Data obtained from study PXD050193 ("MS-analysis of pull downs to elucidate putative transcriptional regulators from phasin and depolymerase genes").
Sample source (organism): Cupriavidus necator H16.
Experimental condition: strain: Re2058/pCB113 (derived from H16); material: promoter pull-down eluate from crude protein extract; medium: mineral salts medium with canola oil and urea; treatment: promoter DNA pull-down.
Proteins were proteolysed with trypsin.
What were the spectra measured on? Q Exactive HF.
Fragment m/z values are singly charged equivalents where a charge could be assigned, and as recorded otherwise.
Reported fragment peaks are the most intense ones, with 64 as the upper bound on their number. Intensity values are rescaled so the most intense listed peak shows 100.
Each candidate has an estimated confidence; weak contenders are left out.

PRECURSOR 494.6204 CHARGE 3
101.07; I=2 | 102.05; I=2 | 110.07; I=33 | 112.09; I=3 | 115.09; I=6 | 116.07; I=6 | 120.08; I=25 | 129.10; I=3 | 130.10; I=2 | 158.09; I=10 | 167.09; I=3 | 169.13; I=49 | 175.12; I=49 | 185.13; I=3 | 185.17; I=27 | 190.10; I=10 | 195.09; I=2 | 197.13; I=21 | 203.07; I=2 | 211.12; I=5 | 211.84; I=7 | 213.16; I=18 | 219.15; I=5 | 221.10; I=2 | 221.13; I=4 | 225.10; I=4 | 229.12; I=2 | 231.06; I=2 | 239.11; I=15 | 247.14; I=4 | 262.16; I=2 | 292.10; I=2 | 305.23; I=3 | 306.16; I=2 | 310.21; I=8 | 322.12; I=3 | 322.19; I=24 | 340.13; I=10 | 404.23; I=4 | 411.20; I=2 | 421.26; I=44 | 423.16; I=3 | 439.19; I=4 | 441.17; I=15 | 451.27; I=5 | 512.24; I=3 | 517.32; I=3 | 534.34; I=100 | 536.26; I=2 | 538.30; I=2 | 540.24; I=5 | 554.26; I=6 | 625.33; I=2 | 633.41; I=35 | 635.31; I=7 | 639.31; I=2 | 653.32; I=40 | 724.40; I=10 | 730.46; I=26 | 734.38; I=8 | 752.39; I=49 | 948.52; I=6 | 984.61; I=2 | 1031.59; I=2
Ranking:
1) VLTHSDVPVLVFR: 99%
Modifications: none; Molecular formula: C69H112N18O18; Monoisotopic mass: 1480.8402 Da; Precursor mass error: -0.6 ppm; Bonds covered: 10 of 12; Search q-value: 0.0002; Protein's organism: Cupriavidus necator; Neutral mass: 1480.839 Da
Fragment assignments: 110.07 H immonium | 112.09 R-NH3 immonium | 120.08 F immonium | 158.09 y(1)-NH3 | 169.13 internal-VP-CO | 175.12 y(1) | 185.17 a(2) | 197.13 internal-VP | 203.07 internal-SD | 211.12 internal-TH-CO | 213.16 b(2) | 219.15 internal-VF-CO | 221.10 internal-TH-H2O | 225.10 internal-HS | 239.11 internal-TH | 247.14 internal-VF | 310.21 internal-PVL | 322.19 y(2) | 340.13 internal-HSD | 404.23 y(3)-NH3 | 421.26 y(3) | 439.19 internal-HSDV | 441.17 internal-THSD | 451.27 b(4) | 517.32 y(4)-NH3 | 534.34 y(4) | 538.30 b(5) | 625.33 a(6) | 633.41 y(5) | 635.31 b(6)-H2O | 653.32 b(6) | 724.40 a(7) | 730.46 y(6) | 734.38 b(7)-H2O | 752.39 b(7) | 948.52 b(9) | 1031.59 y(9)